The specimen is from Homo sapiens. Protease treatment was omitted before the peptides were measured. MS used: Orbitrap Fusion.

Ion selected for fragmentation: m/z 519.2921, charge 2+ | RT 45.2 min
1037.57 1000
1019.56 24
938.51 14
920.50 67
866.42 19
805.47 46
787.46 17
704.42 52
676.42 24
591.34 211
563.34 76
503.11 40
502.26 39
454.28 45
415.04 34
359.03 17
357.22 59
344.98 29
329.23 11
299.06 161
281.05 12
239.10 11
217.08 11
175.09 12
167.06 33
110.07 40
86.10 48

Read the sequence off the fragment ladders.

With a charge of 2+, the precursor at m/z 519.2921 amounts to 1036.570 Da as a neutral molecule.

b series, reading in from the N-terminus, initial value a proton (1.007):
b(n) 357.22: +356.21 = residues not identified by this step
b(n) 454.28: +97.06 = P
b(n) 591.34: +137.06 = H
b(n) 704.42: +113.08 = L/I
b(n) 805.47: +101.05 = T
b(n) 920.50: +115.03 = D
Difference between MH+ less water and the last b ion: 99.07 = V

From these steps alone: (356.21 Da)PHLTDV. Leu and Ile weigh the same, so both are written L.

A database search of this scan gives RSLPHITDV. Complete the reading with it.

Gap 356.21 -> RSL (356.217)
Calculated mass 1036.567 Da; observed 1036.570 Da.

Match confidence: secure, 99%
Fragment assignments:
precursor 1037.57
b5 591.34
a5 563.34
b8 920.50
b3 357.22
b6 704.42
Imm-L/I 86.10
b7 805.47
b4 454.28
Imm-H 110.07
a6 676.42
b7-18 787.46
a3 329.23